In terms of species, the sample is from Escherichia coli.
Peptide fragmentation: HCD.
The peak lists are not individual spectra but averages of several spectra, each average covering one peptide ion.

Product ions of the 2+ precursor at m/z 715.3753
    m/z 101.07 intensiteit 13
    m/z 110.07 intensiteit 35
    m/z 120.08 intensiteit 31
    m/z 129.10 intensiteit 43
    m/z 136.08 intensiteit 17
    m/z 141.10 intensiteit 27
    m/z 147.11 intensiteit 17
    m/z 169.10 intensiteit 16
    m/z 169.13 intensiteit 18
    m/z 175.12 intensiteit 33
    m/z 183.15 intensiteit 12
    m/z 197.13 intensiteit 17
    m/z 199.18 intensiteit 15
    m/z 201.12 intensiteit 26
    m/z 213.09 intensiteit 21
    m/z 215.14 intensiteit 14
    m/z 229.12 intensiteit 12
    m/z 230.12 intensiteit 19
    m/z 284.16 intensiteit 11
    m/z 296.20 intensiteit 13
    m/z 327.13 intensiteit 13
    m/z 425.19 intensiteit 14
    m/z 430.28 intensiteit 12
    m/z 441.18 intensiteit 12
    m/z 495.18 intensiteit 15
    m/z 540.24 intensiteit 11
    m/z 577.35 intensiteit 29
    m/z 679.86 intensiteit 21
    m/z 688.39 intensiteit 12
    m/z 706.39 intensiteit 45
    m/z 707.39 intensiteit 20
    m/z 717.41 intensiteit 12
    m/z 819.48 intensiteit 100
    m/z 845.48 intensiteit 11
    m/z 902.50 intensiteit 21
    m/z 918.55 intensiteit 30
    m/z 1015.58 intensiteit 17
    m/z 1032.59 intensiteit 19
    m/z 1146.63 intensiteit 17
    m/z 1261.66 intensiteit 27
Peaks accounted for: 175.12: y1, 430.28: y4, 577.35: y5, 706.39: y6, 819.48: y7, 918.55: y8, 1032.59: y9, 1146.63: y10, 1261.66: y11, 679.86: y12 2+, 169.10: b2, 495.18: b5-NH3, 141.10: a2, 213.09: internal PD, 327.13: internal PDN, 441.18: internal PDNN, 540.24: internal PDNNV, 120.08: imm(F), 707.39: y6 isotope
Suggested sequence: APDNNVLEFALAR
Reliability: 99%
Modifications: none; Monoisotopic mass: 1428.7361 Da; Residues whose order the peaks leave open: A10-A12